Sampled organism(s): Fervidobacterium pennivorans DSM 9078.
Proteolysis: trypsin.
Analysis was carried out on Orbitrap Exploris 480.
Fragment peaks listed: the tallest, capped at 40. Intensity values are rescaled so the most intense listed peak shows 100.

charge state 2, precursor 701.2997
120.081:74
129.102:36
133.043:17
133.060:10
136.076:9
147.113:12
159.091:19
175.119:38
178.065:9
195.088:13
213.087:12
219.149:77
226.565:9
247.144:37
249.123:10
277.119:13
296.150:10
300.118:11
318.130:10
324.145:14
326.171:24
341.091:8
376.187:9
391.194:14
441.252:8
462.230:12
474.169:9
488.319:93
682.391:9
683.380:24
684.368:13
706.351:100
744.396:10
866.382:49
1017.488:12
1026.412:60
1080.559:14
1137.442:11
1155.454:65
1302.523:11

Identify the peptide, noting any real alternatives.
VFEC[+57.0215]C[+57.0215]PFASER
Confidence: 99%

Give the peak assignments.
175.119 (y1 +R), 391.194 (y3 +SE), 462.230 (y4 +A), 706.351 (y6 +PF), 866.382 (y7 +C[+57.0215]), 1026.412 (y8 +C[+57.0215]), 1155.454 (y9 +E), 1302.523 (y10 +F), 247.144 (b2 +VF), 376.187 (b3 +E), 296.150 (y5-H2O++), 1137.442 (y9-H2O), 219.149 (a2), 249.123 (internal FE-CO), 277.119 (internal FE), 120.081 (immonium F), 133.043 (immonium C(cam))